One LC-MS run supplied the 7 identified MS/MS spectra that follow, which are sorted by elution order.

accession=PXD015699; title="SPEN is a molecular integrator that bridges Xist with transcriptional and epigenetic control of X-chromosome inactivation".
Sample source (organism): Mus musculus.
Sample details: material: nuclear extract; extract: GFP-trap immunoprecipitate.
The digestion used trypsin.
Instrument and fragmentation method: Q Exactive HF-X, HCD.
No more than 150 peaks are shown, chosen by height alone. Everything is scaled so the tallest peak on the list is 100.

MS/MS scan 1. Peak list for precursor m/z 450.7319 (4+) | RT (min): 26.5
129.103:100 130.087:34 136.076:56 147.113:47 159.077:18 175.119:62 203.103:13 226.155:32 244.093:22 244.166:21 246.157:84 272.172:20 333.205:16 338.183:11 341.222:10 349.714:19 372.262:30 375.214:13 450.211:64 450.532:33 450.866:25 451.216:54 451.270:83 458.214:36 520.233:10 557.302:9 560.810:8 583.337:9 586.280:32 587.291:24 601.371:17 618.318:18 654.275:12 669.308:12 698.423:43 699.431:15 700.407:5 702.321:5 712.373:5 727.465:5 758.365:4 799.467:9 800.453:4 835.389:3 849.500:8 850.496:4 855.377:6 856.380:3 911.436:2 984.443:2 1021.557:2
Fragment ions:
y1 +K	147.113
y3 +PK	372.262
y6 +GAT	601.371
y7 +P	698.423
y7 2+	349.714
y8 +T	799.467
y11 2+ +ADQ	557.302
b3 +RWD	458.214
b4 +Q	586.280
b6 +TA	758.365
y1-H2O	129.103
y1-NH3	130.087
b5-H2O	669.308
b7-H2O	855.377
y7 isotope	699.431
b7-H2O isotope	856.380
Peptide: RWDQTADQTPGATPKK
Posterior probability: 0.98
Next best: none
Elemental formula: C77H122N24O26 | Intensity explained: 35% | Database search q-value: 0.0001 | Taxon: Mus musculus | Stretches of unproven order: R1-D3, D7-Q8, G11-T13, P14-K15

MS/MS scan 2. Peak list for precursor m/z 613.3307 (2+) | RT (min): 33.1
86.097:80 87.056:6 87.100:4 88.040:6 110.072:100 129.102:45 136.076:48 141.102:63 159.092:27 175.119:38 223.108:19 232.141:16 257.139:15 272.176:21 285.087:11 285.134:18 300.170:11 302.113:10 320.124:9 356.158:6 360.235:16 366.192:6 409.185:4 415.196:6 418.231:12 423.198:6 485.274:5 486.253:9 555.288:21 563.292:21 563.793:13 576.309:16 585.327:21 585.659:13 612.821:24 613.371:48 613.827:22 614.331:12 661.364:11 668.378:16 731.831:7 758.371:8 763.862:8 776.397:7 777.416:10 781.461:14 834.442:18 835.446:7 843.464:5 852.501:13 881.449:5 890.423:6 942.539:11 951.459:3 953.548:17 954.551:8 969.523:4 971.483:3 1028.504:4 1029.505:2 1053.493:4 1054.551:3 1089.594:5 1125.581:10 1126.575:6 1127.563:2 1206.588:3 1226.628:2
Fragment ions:
y4	418.231
y5 +H	555.288
y6 +I	668.378
y7 +L	781.461
y8 +A	852.501
y9 +T	953.548
y1-H2O	129.102
b4-H2O	356.158
a1	87.056
internal-HAAE	409.185
imm L/I	86.097
imm H	110.072
imm L/I isotope	87.100
y9 isotope	954.551
Peptide: NGTTALIHAAEK
Posterior probability: 0.99
Next best: none
Elemental formula: C52H88N16O18 | Intensity explained: 33% | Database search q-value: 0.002 | Taxon: Mus musculus | Stretches of unproven order: N1-T3, A9-K12

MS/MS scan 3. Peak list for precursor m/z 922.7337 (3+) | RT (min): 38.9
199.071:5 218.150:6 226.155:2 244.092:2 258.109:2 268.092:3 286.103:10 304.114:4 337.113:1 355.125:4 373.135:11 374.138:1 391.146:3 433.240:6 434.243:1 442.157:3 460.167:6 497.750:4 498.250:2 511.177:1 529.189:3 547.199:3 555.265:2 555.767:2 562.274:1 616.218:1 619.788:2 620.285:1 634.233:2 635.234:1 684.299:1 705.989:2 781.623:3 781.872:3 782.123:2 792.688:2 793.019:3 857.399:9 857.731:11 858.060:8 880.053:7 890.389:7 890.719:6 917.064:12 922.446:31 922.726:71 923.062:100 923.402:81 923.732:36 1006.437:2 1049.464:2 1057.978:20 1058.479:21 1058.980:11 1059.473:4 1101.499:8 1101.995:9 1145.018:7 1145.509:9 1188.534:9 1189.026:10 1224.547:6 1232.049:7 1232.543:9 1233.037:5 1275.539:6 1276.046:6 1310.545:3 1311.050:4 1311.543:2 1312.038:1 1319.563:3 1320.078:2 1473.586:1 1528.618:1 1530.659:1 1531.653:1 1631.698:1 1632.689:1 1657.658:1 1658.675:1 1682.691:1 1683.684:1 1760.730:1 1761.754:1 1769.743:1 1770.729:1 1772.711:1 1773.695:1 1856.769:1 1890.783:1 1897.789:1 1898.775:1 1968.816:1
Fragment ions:
y2 +AK	218.150
y4 +SQ	433.240
y5 +E	562.274
y8 2+ +REF	497.750
y9 2+ +D	555.265
y10 2+ +E	619.788
y11 2+ +E	684.299
y12 +Y	1530.659
y13 +T	1631.698
y14 +E	1760.730
y17 2+ +PKE	1057.978
y18 2+ +S	1101.499
y19 2+ +S	1145.018
y20 2+ +S	1188.534
y21 2+ +S	1232.049
y22 2+ +S	1275.539
b3 +[+42.0106]-SSS	304.114
b4 +S	391.146
b10	1006.437
b14	1528.618
b15 +E	1657.658
b16 +D	1772.711
b23 2+	1310.545
y17-NH3 2+	1049.464
b2-H2O	199.071
b3-H2O	286.103
b4-H2O	373.135
b5-H2O	460.167
b6-H2O	547.199
b7-H2O	634.233
prec-NH3 3+	917.064
internal-PK	226.155
b4-H2O isotope	374.138
y4 isotope	434.243
y8 2+ isotope	498.250
y9 2+ isotope	555.767
y10 2+ isotope	620.285
b7-H2O isotope	635.234
y17 2+ isotope	1058.479
y17 2+ 2nd isotope	1058.980
y17 2+ 3rd isotope	1059.473
y18 2+ isotope	1101.995
y20 2+ isotope	1189.026
y21 2+ isotope	1232.543
y21 2+ 2nd isotope	1233.037
y22 2+ isotope	1276.046
b23 2+ isotope	1311.050
b23 2+ 2nd isotope	1311.543
b23 2+ 3rd isotope	1312.038
y12 isotope	1531.653
y13 isotope	1632.689
b15 isotope	1658.675
Peptide: [+42.0106]-SSSSSSSPKEETYEEDREFESQAK
Posterior probability: 0.99
Next best: none
Elemental formula: C113H172N30O51 | Intensity explained: 36% | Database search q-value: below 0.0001 | Taxon: Mus musculus | Stretches of unproven order: S1-S2, P8-E10, R17-F19, S21-Q22

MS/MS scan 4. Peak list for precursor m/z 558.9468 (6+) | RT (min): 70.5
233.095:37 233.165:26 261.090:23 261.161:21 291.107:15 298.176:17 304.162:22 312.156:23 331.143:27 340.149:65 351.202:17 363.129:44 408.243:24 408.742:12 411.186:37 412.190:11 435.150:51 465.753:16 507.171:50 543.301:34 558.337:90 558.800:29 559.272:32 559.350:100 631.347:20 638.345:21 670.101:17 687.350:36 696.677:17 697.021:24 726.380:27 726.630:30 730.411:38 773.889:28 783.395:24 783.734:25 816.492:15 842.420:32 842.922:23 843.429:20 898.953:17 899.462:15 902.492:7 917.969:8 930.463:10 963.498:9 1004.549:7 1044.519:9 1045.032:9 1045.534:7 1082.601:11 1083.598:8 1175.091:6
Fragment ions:
y2 +ER	304.162
y6 2+	408.243
y7 2+ +D	465.753
y12 2+	773.889
y13 2+ +H	842.420
y14 2+ +L	898.953
y16 2+ +YQ	1044.519
y16 3+	696.677
y18 3+ +FL	783.395
b2 +ME	261.090
a2	233.095
y6 2+ isotope	408.742
y18 3+ isotope	783.734
y13 2+ isotope	842.922
y13 2+ 2nd isotope	843.429
y14 2+ isotope	899.462
Peptide: MEADPELSKFLYQLHETEKEDLIREER
Posterior probability: 0.90
Next best: none
Elemental formula: C146H230N38O50S | Intensity explained: 26% | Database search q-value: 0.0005 | Taxon: Mus musculus | Stretches of unproven order: M1-E2, A3-K9, F10-L11, Y12-Q13, E16-E20, L22-E25, E26-R27

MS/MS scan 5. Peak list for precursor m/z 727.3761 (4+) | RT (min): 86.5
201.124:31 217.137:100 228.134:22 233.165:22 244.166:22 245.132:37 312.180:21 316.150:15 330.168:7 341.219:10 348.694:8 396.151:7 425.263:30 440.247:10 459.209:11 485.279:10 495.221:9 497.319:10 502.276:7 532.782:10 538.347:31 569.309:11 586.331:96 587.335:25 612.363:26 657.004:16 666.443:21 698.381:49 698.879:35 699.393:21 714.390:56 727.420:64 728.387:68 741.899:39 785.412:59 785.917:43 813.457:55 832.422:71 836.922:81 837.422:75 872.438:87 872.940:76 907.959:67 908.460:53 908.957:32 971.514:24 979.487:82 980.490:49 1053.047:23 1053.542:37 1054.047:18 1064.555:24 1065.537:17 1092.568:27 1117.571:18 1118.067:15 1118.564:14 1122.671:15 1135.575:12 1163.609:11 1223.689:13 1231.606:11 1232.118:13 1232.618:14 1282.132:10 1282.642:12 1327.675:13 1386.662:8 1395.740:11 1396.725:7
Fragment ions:
y4	502.276
y11	1386.662
y16 2+	971.514
y18 2+ +EY	1117.571
y20 2+ +DL	1231.606
y21 2+ +T	1282.132
b2 +ML	245.132
b18 2+	1053.047
a2	217.137
b18 2+ isotope	1053.542
b18 2+ 2nd isotope	1054.047
y18 2+ isotope	1118.067
y18 2+ 2nd isotope	1118.564
y20 2+ isotope	1232.118
y20 2+ 2nd isotope	1232.618
y21 2+ isotope	1282.642
Peptide: MLVTDLEYALDKKVEQDLWNHAFK
Posterior probability: 0.90
Next best: none
Elemental formula: C133H204N32O39S | Intensity explained: 17% | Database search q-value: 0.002 | Taxon: Mus musculus | Stretches of unproven order: M1-L2, D5-L6, E7-Y8, A9-K13, V14-L18, W19-N20, H21-K24

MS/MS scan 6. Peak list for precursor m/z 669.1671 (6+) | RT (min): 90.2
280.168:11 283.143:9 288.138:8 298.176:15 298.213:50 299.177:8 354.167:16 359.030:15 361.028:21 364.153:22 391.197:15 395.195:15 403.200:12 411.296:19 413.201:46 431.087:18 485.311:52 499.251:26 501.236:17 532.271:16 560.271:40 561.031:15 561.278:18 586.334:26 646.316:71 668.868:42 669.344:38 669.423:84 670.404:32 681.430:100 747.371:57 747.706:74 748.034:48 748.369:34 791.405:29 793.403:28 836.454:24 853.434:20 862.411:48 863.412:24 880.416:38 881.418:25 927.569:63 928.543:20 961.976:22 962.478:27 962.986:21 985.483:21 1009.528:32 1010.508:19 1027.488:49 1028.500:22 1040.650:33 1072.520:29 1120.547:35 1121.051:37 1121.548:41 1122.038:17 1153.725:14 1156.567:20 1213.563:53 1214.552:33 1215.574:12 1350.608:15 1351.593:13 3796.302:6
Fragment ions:
y8	985.483
y10 +PM	1213.563
y11 +H	1350.608
y16 2+	961.976
y19 2+ +PGY	1120.547
y19 3+	747.371
b5	499.251
b6 +F	646.316
b7 +F	793.403
b8 +S	880.416
b9 +F	1027.488
b8-H2O	862.411
internal-PVT-H2O	280.168
internal-PVT	298.176
internal-TDF	364.153
internal-PSAF	403.200
internal-PVTD	413.201
internal-PVTDF	560.271
internal-PVTDF isotope	561.278
y19 3+ isotope	747.706
y19 3+ 2nd isotope	748.034
y19 3+ 3rd isotope	748.369
b8-H2O isotope	863.412
b8 isotope	881.418
y16 2+ isotope	962.478
y16 2+ 2nd isotope	962.986
b9 isotope	1028.500
y19 2+ isotope	1121.051
y19 2+ 2nd isotope	1121.548
Peptide: KDPSAFFSFPVTDFIAPGYSMIIKHPMDFSTMKEK
Posterior probability: 0.90
Next best: none
Elemental formula: C187H277N41O51S3 | Intensity explained: 49% | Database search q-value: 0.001 | Taxon: Mus musculus | Stretches of unproven order: K1-A5, P10-A16, P17-Y19, S20-K24, P26-M27, D28-K35

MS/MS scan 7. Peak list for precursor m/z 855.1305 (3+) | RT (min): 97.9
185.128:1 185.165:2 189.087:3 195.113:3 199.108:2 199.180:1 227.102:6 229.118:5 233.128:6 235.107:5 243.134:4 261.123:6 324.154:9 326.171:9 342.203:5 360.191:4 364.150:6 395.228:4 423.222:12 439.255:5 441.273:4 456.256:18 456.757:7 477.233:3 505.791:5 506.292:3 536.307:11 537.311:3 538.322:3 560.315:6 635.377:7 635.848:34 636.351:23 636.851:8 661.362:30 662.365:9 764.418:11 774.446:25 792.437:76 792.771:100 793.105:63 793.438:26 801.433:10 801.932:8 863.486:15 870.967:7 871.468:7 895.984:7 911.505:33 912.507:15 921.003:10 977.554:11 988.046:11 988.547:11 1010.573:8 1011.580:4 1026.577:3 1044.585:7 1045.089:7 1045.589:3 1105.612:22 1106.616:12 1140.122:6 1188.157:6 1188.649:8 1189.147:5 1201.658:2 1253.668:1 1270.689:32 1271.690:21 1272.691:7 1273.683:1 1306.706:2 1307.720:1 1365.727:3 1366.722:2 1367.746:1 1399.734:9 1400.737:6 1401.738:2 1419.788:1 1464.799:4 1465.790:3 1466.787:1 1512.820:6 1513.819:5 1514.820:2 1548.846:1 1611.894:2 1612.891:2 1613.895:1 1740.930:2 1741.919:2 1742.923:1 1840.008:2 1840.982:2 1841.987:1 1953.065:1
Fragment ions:
y5	560.315
y6 +T	661.362
y7 +L	774.446
y8 +H	911.505
y8 2+	456.256
y9 +V	1010.573
y9 2+	505.791
y11 +PY	1270.689
y11 2+	635.848
y12 +E	1399.734
y13 +L	1512.820
y14 +V	1611.894
y15 +E	1740.930
y15 2+	870.967
y16 +V	1840.008
y17 +I	1953.065
y18 2+ +V	1026.577
y21 2+ +PPE	1188.157
y21 3+	792.437
b2 +ST	189.087
y11-NH3	1253.668
internal-PP	195.113
internal-TP	199.108
internal-PE	227.102
internal-EV	229.118
internal-PY-CO	233.128
internal-LE	243.134
internal-PY	261.123
internal-PPE	324.154
internal-PEV	326.171
internal-EVI	342.203
internal-PYV	360.191
internal-PPEV	423.222
internal-PEVI	439.255
internal-EVIV	441.273
internal-PPEVI	536.307
internal-PEVIV	538.322
internal-PPEVIV	635.377
y8 2+ isotope	456.757
y9 2+ isotope	506.292
internal-PPEVI isotope	537.311
y11 2+ isotope	636.351
y11 2+ 2nd isotope	636.851
y6 isotope	662.365
y21 3+ isotope	792.771
y21 3+ 2nd isotope	793.105
y21 3+ 3rd isotope	793.438
y15 2+ isotope	871.468
y8 isotope	912.507
y9 isotope	1011.580
y21 2+ isotope	1188.649
y21 2+ 2nd isotope	1189.147
y11 isotope	1271.690
y11 2nd isotope	1272.691
y12 isotope	1400.737
y12 2nd isotope	1401.738
y13 isotope	1513.819
y13 2nd isotope	1514.820
y14 isotope	1612.891
y14 2nd isotope	1613.895
y15 isotope	1741.919
y15 2nd isotope	1742.923
Peptide: STPPEVIVEVLEPYVHLTTANVR
Posterior probability: 0.99
Next best: none
Elemental formula: C116H187N29O36 | Intensity explained: 79% | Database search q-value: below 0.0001 | Taxon: Mus musculus | Stretches of unproven order: S1-T2, P3-E5, P13-Y14, T19-R23